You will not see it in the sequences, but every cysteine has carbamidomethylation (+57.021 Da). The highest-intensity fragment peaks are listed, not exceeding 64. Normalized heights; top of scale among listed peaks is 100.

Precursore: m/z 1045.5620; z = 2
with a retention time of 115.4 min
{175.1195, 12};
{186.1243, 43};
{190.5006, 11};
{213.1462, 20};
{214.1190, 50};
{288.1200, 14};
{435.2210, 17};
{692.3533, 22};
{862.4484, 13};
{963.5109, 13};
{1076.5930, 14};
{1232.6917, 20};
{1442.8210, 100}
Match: NVTADFPLGVLTAVTGVSGSGK
Probability correct: 0.90
Alternative assignments: none
Modifications: none; Formula: C92H152N24O31; Theoretical neutral mass: 2089.1055 Da; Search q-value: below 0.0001
Matched peaks:
{175.1195, 12} "unassigned";
{186.1243, 43} "a2";
{190.5006, 11} "unassigned";
{213.1462, 20} "unassigned";
{214.1190, 50} "b2";
{288.1200, 14} "internal-TAD";
{435.2210, 17} "y5";
{692.3533, 22} "y8";
{862.4484, 13} "unassigned";
{963.5109, 13} "y11";
{1076.5930, 14} "y12";
{1232.6917, 20} "y14";
{1442.8210, 100} "y16"

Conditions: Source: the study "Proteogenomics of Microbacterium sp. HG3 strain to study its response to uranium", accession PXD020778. The origin of the sample is Microbacterium sp. The sample: strain: HG3. Digest: trypsin. Instrument = Q Exactive HF.